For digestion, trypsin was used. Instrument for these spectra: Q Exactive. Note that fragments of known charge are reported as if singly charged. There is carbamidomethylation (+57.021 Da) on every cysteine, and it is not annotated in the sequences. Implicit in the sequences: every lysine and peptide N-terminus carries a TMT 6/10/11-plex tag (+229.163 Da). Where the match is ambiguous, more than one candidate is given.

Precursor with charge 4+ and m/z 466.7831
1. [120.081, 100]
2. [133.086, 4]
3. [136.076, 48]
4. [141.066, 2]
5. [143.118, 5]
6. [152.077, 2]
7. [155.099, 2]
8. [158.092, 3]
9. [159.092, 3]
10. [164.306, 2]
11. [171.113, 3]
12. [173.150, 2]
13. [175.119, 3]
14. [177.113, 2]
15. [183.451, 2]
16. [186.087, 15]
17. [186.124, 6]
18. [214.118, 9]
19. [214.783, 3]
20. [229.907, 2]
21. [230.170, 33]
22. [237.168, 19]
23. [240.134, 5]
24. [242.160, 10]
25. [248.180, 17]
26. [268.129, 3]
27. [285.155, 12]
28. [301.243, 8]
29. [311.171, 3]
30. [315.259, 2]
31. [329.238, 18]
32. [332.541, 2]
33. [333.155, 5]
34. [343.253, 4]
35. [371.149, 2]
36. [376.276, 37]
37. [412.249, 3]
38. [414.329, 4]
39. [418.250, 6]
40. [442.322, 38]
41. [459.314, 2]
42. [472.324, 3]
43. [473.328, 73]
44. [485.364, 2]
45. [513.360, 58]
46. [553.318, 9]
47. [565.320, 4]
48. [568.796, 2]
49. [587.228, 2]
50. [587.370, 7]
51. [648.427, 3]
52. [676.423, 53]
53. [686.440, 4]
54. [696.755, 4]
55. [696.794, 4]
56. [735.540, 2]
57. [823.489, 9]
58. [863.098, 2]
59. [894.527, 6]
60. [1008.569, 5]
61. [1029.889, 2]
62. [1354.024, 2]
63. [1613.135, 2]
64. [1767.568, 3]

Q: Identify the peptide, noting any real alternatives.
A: VIAYFANVAVNPK, 99%

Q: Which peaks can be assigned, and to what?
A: 120.081 imm(F) | 136.076 imm(Y) | 143.118 internal-VA-CO | 158.092 internal-AN-CO | 171.113 internal-VA | 186.087 internal-AN | 186.124 internal-NV-CO | 214.118 internal-NV | 230.170 tag ion | 237.168 y2 2+ | 285.155 internal-ANV | 301.243 a1 | 311.171 internal-VNP | 329.238 b1 | 333.155 internal-FAN | 376.276 y1 | 414.329 a2 | 442.322 b2 | 473.328 y2 | 485.364 a3 | 513.360 b3 | 587.370 y3 | 648.427 a4 | 676.423 b4 | 686.440 y4 | 823.489 b5 | 894.527 b6 | 1008.569 b7

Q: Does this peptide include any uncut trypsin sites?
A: None were missed.

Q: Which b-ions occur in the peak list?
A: b1, b2, b3, b4, b5, b6 and b7.